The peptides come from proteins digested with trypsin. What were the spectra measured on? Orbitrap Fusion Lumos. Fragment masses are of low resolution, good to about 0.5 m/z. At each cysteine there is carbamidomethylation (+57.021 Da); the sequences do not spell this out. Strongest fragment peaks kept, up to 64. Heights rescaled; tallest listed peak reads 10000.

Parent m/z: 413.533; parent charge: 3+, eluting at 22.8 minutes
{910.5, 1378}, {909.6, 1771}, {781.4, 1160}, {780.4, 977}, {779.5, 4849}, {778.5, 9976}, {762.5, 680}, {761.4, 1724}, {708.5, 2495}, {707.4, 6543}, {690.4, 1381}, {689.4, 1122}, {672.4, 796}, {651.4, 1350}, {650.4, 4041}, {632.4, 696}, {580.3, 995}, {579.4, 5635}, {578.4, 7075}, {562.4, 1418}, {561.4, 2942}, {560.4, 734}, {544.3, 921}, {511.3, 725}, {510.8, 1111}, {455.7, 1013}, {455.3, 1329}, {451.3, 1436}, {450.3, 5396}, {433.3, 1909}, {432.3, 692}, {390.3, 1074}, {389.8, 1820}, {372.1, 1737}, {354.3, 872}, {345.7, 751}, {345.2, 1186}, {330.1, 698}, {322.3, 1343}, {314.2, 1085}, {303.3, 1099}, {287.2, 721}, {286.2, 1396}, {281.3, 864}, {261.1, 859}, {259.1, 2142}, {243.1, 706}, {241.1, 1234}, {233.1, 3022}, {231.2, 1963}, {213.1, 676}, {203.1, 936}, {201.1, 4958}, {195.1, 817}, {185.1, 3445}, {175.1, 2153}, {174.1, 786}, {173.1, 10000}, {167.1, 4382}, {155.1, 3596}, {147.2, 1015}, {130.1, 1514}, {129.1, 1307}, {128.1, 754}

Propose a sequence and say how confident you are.
AEEMAEQFRK
Chance of being right: 99%
Not ruled out: nothing close

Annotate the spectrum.
mz,ion
173.1,a2
778.5,y6
578.4,y4
707.4,y5
450.3,y3
201.1,b2
779.5,y6 iso1
561.4,y4-NH3
708.5,y5 iso1
433.3,y3-NH3 or a4
389.8,y6 2+
909.6,y7
130.1,y1-NH3
451.3,y3 iso1
562.4,y4-NH3 iso1
286.2,y2-NH3
690.4,y5-NH3
322.3,b6-H2O 2+
455.3,y7 2+
129.1,y1-H2O
689.4,y5-H2O
510.8,y8-H2O 2+
303.3,y2
147.2,y1
354.3,y5 2+
560.4,y4-H2O
330.1,b3
432.3,y3-H2O

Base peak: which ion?
For m/z 173.1, the assignment is a2: the first 2 residues (AE), charge 1+, minus CO.

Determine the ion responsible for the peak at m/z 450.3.
It is y3 at m/z 450.3: the last 3 residues (FRK), charge 1+.

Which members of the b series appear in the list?
b2 and b3.

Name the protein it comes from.
Ribosomal protein S1 homologue (S1, Q70DX8), residues 399 to 408.